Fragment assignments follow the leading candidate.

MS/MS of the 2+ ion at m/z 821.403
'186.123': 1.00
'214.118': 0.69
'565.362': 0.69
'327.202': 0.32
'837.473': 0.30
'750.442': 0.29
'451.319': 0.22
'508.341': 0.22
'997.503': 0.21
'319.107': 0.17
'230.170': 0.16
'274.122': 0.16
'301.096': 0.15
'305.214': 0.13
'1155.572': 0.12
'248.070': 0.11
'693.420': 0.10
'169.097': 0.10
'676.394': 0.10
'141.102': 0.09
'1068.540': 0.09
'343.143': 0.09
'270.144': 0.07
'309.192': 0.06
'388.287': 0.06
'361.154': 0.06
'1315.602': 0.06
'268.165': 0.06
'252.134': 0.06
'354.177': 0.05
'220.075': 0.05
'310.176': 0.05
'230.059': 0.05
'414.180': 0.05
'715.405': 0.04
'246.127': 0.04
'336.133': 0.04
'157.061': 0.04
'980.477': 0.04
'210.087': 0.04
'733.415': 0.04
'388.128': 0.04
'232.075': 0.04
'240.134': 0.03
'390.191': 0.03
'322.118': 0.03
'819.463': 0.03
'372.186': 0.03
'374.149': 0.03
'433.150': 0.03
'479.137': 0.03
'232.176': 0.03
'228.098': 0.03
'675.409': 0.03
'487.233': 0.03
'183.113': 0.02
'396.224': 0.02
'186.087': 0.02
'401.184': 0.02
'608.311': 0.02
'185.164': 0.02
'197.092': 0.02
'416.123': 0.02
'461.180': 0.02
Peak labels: 451.319: y1, 508.341: y2, 565.362: y3, 693.420: y4, 750.442: y5, 837.473: y6, 997.503: y7, 1068.540: y8, 1155.572: y9, 1315.602: y10, 214.118: b2, 327.202: b3, 487.233: b4, 675.409: y4-H2O, 676.394: y4-NH3, 733.415: y5-NH3, 819.463: y6-H2O, 980.477: y7-NH3, 197.092: b2-NH3, 309.192: b3-H2O, 310.176: b3-NH3, 186.123: a2, 186.087: int GQ, 220.075: int C[+57.0215]S-CO, 230.059: int C[+57.0215]S-H2O, 232.075: int AC[+57.0215], 246.127: int LC[+57.0215]-CO, 248.070: int C[+57.0215]S, 274.122: int LC[+57.0215], 301.096: int C[+57.0215]SA-H2O, 319.107: int C[+57.0215]SA, 343.143: int LC[+57.0215]S-H2O, 361.154: int LC[+57.0215]S, 433.150: int C[+57.0215]SGQ, 479.137: int C[+57.0215]SAC[+57.0215], 305.214: intact tag
Putative IDs: {"NVLC[+57.0215]SAC[+57.0215]SGQGGK[+304.2071]": "99%"}
Modifications: carbamidomethylation on C4, carbamidomethylation on C7 and a TMTpro tag on K13 | Theoretical neutral mass: 1640.7935 Da | Bonds covered: 11 of 12 | Taxon: Mus musculus | Observed mass: 1640.791 Da | Residues whose order the peaks leave open: N1-V2

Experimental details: The sample under study is from Mus musculus. For digestion, trypsin was used. For these measurements the instrument was Orbitrap Fusion Lumos.